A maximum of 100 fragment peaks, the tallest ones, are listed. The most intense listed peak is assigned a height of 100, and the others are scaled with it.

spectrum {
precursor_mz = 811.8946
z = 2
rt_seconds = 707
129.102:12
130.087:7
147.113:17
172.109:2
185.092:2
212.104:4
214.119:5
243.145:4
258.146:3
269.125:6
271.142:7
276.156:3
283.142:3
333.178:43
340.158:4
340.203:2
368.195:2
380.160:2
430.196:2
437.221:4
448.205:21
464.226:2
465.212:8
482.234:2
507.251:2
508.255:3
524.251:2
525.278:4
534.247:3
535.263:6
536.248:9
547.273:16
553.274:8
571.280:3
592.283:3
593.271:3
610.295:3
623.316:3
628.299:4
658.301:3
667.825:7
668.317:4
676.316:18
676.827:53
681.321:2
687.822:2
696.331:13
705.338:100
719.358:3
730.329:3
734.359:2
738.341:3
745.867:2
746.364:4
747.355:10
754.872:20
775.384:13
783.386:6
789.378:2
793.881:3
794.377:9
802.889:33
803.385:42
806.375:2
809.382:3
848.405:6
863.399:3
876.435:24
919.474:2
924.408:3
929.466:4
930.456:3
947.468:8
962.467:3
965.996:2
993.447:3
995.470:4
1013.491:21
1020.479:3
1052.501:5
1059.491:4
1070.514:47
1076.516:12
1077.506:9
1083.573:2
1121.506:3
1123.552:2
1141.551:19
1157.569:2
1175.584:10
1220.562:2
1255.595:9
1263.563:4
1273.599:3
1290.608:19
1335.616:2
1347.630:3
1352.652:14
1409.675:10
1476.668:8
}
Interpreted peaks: 147.113 (y1 +K) | 276.156 (y2 +E) | 333.178 (y3 +G) | 448.205 (y4 +D) | 547.273 (y5 +V) | 676.316 (y6 +E) | 775.384 (y7 +V) | 876.435 (y8 +T) | 1013.491 (y9 +H) | 507.251 (y9++) | 1070.514 (y10 +G) | 1141.551 (y11 +A) | 571.280 (y11++) | 1255.595 (y12 +N) | 628.299 (y12++) | 1352.652 (y13 +P) | 676.827 (y13++) | 1409.675 (y14 +G) | 705.338 (y14++) | 754.872 (y15++ +V) | 783.386 (y16++ +G) | 214.119 (b3 +GGV) | 271.142 (b4 +G) | 368.195 (b5 +P) | 482.234 (b6 +N) | 553.274 (b7 +A) | 610.295 (b8 +G) | 747.355 (b9 +H) | 848.405 (b10 +T) | 947.468 (b11 +V) | 1076.516 (b12 +E) | 1175.584 (b13 +V) | 1290.608 (b14 +D) | 1347.630 (b15 +G) | 1476.668 (b16 +E) | 129.102 (y1-H2O) | 130.087 (y1-NH3) | 258.146 (y2-H2O) | 430.196 (y4-H2O) | 658.301 (y6-H2O) | 1052.501 (y10-H2O) | 1335.616 (y13-NH3) | 667.825 (y13-H2O++) | 668.317 (y13-NH3++) | 696.331 (y14-H2O++) | 745.867 (y15-H2O++) | 746.364 (y15-NH3++) | 464.226 (b6-H2O) | 465.212 (b6-NH3) | 535.263 (b7-H2O) | 536.248 (b7-NH3) | 592.283 (b8-H2O) | 593.271 (b8-NH3) | 730.329 (b9-NH3) | 929.466 (b11-H2O) | 1059.491 (b12-NH3) | 1157.569 (b13-H2O) | 243.145 (a4) | 525.278 (a7) | 719.358 (a9) | 919.474 (a11) | 802.889 (precursor-H2O++) | 803.385 (precursor-NH3++) | 212.104 (int(PN)) | 269.125 (int(GPN)) | 283.142 (int(PNA))
Best candidate: GGVGPNAGHTVEVDGEK
Confidence in the match: confident
Molecular formula: C67H107N21O26
Mass error: +3.1 ppm
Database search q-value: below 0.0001
Organism: Methanococcus maripaludis

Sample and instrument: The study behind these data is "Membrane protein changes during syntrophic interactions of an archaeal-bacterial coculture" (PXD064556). The study's record names Nitratidesulfovibrio vulgaris str. Hildenborough and Methanococcus maripaludis S2. Sample details: treatment: monoculture; material: whole cells; medium: CCMA medium, anaerobic, 37 °C; time: stationary phase. For digestion, trypsin was used. Fragment spectra were generated by HCD and measured on Orbitrap Exploris 480.